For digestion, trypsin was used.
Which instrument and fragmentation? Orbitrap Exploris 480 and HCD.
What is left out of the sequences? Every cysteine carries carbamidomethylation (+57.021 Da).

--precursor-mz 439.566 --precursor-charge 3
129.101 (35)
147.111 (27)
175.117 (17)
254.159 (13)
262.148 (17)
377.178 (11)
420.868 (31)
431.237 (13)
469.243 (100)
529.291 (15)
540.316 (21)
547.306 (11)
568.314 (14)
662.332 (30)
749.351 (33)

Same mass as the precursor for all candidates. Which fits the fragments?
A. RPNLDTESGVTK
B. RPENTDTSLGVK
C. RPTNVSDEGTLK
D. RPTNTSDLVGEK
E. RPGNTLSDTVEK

C

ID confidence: 0.99
Annotated peaks:
- y_1, 147.111
- y_5, 547.306
- y_6, 662.332
- y_7, 749.351
- b_2, 254.159
- b_4, 469.243
- b_5, 568.314
- y_1-18, 129.101
- y_5-18, 529.291
- b_7-17^2, 377.178
- a_5, 540.316